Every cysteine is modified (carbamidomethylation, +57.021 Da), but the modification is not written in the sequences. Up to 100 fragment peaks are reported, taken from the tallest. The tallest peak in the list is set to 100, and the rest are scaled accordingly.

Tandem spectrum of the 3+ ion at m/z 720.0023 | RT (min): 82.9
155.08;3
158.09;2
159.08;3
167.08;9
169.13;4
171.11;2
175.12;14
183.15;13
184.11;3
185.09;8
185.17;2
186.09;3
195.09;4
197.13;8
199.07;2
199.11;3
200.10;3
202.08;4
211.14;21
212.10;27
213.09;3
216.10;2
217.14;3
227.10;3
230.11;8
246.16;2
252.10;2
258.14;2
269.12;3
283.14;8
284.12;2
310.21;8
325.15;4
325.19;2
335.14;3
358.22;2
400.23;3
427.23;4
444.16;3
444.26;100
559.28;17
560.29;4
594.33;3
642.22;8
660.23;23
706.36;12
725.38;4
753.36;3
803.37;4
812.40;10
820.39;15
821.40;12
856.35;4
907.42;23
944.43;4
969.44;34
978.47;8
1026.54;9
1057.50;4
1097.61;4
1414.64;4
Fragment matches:
| m/z | ion |
|---|---|
| 175.12 | y1 |
| 246.16 | y2 |
| 444.26 | y4 |
| 559.28 | y5 |
| 706.36 | y6 |
| 820.39 | y7 |
| 907.42 | y8 |
| 978.47 | y9 |
| 211.14 | b2 |
| 310.21 | b3 |
| 753.36 | b7 |
| 969.44 | b9 |
| 158.09 | y1-NH3 |
| 427.23 | y4-NH3 |
| 803.37 | y7-NH3 |
| 183.15 | a2 |
| 159.08 | internal-AS |
| 169.13 | internal-PV-CO |
| 171.11 | internal-PT-CO |
| 184.11 | internal-PN-CO |
| 185.09 | internal-DP-CO |
| 186.09 | internal-NA |
| 197.13 | internal-PV |
| 199.11 | internal-PT |
| 202.08 | internal-SN |
| 212.10 | internal-PN |
| 213.09 | internal-DP |
| 227.10 | internal-PE |
| 283.14 | internal-PNA |
| 284.12 | internal-PEG |
| 660.23 | internal-PEGCTD |
Best match: IPVPEGCTDPNASNFDPTAR (prob. 0.99)
Chemical formula: C91H140N26O33S; Theoretical neutral mass: 2156.9797 Da; Intensity explained: 75%; Observed mass: 2156.985 Da; Residues the ladder does not order: I1-P2, P4-C7, T8-D9, P10-N11, P17-T18

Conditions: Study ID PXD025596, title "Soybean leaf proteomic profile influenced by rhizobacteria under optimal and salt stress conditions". The sample under study is from Glycine max. Conditions of this sample: material: leaf; setting: growth chamber, vermiculite; time: 28 days after planting. The protein sample was treated with trypsin for digestion. Recorded on Q Exactive HF.